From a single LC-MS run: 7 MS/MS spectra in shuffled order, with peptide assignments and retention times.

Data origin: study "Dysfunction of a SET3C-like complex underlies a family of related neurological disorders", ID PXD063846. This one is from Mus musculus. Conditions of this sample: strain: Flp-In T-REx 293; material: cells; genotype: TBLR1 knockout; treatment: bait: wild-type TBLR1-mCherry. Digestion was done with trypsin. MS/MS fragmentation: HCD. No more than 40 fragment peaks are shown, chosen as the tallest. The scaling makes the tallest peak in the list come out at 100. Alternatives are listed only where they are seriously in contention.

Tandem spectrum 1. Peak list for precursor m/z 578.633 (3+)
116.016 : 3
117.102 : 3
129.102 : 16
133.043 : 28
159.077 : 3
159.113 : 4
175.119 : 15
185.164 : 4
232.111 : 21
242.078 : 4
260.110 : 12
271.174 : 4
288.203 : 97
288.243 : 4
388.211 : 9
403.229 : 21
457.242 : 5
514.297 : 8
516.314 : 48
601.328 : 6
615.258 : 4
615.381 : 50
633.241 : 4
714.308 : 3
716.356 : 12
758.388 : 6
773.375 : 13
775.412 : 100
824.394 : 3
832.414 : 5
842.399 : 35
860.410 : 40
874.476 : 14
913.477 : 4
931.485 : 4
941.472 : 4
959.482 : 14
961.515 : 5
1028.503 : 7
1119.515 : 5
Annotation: 175.119: y1 +R | 288.203: y2 +L | 403.229: y3 +D | 516.314: y4 +L | 615.381: y5 +V | 775.412: y6 +C[Carbamidomethyl] | 388.211: y6++ | 874.476: y7 +V | 961.515: y8 +S | 514.297: b6 | 601.328: b7 +S | 716.356: b8 +D | 773.375: b9 +G | 860.410: b10 +S | 959.482: b11 +V | 1119.515: b12 +C[Carbamidomethyl] | 271.174: y2-NH3 | 758.388: y6-NH3 | 842.399: b10-H2O | 941.472: b11-H2O | 832.414: a10 | 931.485: a11 | 159.077: internal AS | 133.043: imm C(cam)
Assignment: KVGASASDGSVC[Carbamidomethyl]VLDLR
Chance of being right: 0.99
Elution time: 74.0 minutes

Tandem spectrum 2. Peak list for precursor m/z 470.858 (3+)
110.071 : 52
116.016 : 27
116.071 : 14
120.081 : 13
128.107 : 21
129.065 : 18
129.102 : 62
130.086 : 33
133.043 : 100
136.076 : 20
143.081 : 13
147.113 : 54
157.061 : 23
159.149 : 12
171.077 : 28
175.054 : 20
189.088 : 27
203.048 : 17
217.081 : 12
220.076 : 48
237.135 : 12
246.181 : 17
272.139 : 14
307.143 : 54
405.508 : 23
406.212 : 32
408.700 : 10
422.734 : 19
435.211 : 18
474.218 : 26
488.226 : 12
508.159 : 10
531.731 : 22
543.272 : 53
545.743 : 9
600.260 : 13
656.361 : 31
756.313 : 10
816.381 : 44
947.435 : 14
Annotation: 147.113: y1 +K | 307.143: y2 +C[Carbamidomethyl] | 406.212: y3 +V | 543.272: y4 +H | 272.139: y4++ | 656.361: y5 +I | 816.381: y6 +C[Carbamidomethyl] | 408.700: y6++ | 947.435: y7 +M | 474.218: y7++ | 531.731: y8++ +D | 129.102: y1-H2O | 130.086: y1-NH3 | 133.043: a1 | 220.076: a2 | 171.077: internal ST-H2O | 189.088: internal ST | 217.081: internal TD | 237.135: internal HV | 110.071: imm H
Assignment: C[Carbamidomethyl]STDMC[Carbamidomethyl]IHVC[Carbamidomethyl]K
Chance of being right: 0.99
Elution time: 53.6 minutes

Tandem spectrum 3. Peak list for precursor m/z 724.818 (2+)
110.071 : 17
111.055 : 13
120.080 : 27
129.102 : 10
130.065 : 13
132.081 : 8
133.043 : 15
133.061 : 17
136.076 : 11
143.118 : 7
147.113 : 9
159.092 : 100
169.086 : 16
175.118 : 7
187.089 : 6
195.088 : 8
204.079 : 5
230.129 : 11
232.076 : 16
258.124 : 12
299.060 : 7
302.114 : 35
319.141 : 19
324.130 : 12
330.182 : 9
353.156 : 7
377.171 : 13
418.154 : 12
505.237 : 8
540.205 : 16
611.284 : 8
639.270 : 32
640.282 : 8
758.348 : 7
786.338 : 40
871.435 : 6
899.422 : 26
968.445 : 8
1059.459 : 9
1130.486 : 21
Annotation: 133.061: y1 +N | 319.141: y2 +W | 195.088: b2 +GH | 324.130: b3 +E | 540.205: b5 +SE | 639.270: b6 +V | 786.338: b7 +F | 899.422: b8 +I | 1059.459: b9 +C[Carbamidomethyl] | 1130.486: b10 +A | 302.114: y2-NH3 | 758.348: a7 | 871.435: a8 | 204.079: internal C[Carbamidomethyl]A-CO | 230.129: internal AW-CO | 232.076: internal C[Carbamidomethyl]A | 258.124: internal AW | 418.154: internal C[Carbamidomethyl]AW | 110.071: imm H | 120.080: imm F | 133.043: imm C(cam) | 159.092: imm W
Assignment: GHESEVFIC[Carbamidomethyl]AWN
Chance of being right: 0.99
Elution time: 93.8 minutes

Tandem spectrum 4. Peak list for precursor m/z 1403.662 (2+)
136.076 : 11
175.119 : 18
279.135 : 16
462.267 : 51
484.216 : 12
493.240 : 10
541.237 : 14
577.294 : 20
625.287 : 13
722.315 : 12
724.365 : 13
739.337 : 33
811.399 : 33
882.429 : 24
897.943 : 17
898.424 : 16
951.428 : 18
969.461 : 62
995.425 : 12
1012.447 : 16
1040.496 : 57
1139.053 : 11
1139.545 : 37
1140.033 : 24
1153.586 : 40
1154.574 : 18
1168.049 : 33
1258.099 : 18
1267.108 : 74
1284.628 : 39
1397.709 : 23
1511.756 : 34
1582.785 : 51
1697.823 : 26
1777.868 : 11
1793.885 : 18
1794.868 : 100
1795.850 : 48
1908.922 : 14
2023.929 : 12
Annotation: 175.119: y1 +R | 462.267: y4 +STV | 577.294: y5 +D | 724.365: y6 +F | 811.399: y7 +S | 882.429: y8 +A | 969.461: y9 +S | 1040.496: y10 +A | 1153.586: y11 +L | 1284.628: y12 +M | 1397.709: y13 +L | 1511.756: y14 +N | 1582.785: y15 +A | 1697.823: y16 +N[Deamidated] | 1794.868: y17 +P | 897.943: y17++ | 1908.922: y18 +N | 1139.545: y22++ | 1168.049: y23++ +G | 1267.108: y25++ +PT | 1012.447: b10 | 1777.868: y17-NH3 | 1258.099: y25-H2O++ | 995.425: b10-NH3 | 484.216: internal PGTNN
Assignment: WSPTGPGTNNPN[Deamidated]ANLMLASASFDSTVR
Chance of being right: 0.98
Elution time: 117.2 minutes

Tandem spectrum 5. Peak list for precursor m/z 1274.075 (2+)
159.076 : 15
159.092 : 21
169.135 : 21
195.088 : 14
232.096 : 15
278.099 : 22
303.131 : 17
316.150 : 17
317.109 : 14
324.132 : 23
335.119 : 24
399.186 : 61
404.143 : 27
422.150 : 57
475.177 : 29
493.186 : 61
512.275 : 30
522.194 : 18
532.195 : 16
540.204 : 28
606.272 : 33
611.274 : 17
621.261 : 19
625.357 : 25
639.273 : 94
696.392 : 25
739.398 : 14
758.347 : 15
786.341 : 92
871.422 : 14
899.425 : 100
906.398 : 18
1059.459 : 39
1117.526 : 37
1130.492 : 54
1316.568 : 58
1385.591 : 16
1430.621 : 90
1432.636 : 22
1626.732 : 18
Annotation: 278.099: y3 +SGD | 335.119: y4 +G | 422.150: y5 +S | 493.186: y6 +A | 606.272: y7 +L | 1117.526: y12 | 195.088: b2 +GH | 324.132: b3 +E | 540.204: b5 +SE | 639.273: b6 +V | 786.341: b7 +F | 899.425: b8 +I | 1059.459: b9 +C[Carbamidomethyl] | 1130.492: b10 +A | 1316.568: b11 +W | 1430.621: b12 +N | 1626.732: b14 +PV | 317.109: y4-H2O | 404.143: y5-H2O | 475.177: y6-H2O | 522.194: b5-H2O | 621.261: b6-H2O | 611.274: a6 | 758.347: a7 | 159.076: internal AS | 303.131: internal ASGS | 316.150: internal SEV | 399.186: internal PVSD | 532.195: internal C[Carbamidomethyl]AWN | 625.357: internal PVSDLL | 159.092: imm W
Assignment: GHESEVFIC[Carbamidomethyl]AWNPVSDLLASGSGD
Chance of being right: 0.99
Elution time: 140.6 minutes

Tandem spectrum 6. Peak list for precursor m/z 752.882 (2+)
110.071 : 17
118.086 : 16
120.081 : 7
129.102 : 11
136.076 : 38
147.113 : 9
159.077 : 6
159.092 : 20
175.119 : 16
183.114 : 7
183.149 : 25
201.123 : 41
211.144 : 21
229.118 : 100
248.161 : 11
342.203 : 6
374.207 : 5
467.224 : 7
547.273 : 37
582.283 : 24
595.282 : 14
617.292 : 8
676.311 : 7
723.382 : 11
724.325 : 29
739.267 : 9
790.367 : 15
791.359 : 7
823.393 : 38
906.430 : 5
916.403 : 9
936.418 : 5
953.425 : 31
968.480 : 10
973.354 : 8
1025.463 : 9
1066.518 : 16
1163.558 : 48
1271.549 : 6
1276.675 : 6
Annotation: 147.113: y1 +K | 248.161: y2 +T | 547.273: y5 +PSD | 676.311: y6 +Q[Deamidated] | 790.367: y7 +N | 953.425: y8 +Y | 1163.558: y10 +PL | 582.283: y10++ | 229.118: b2 +VE | 342.203: b3 +L | 129.102: y1-H2O | 201.123: a2 | 183.149: internal LP-CO | 211.144: internal LP | 374.207: internal PLY | 617.292: internal PLYNQ[Deamidated] | 136.076: imm Y
Assignment: VELPLYNQ[Deamidated]PSDTK
Chance of being right: 0.85
Competing matches: VELPLYN[Deamidated]QPSDTK [0.10]
Positional isomers that this scan does not fully resolve.
Elution time: 84.4 minutes

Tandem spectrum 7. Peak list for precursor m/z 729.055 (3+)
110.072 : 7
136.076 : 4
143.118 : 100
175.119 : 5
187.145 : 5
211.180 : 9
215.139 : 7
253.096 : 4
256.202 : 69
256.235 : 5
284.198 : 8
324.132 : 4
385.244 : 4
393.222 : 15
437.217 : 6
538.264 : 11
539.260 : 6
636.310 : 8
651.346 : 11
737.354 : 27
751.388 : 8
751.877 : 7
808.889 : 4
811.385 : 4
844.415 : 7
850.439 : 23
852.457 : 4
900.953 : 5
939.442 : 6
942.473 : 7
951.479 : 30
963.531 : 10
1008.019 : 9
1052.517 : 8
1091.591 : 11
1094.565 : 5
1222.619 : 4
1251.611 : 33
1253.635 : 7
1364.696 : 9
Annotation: 175.119: y1 +R | 393.222: y3 +FA | 636.310: y5 +QD | 737.354: y6 +T | 850.439: y7 +I | 963.531: y8 +I | 1091.591: y9 +Q | 1251.611: y10 +C[Carbamidomethyl] | 1364.696: y11 +I | 751.388: y12++ +H | 808.889: y13++ +D | 844.415: y14++ +A | 900.953: y15++ +L | 951.479: y16++ +T | 1008.019: y17++ +I | 284.198: b2 +[Carbamidomethyl]-LI | 385.244: b3 +T | 1094.565: b9 | 1222.619: b10 +Q | 942.473: y16-H2O++ | 143.118: a1 | 256.202: a2 | 187.145: internal IT-CO | 215.139: internal IT | 324.132: internal ADH | 110.072: imm H
Assignment: [Carbamidomethyl]-LITLADHIC[Carbamidomethyl]QIITQDFAR
Chance of being right: 0.85
Elution time: 135.0 minutes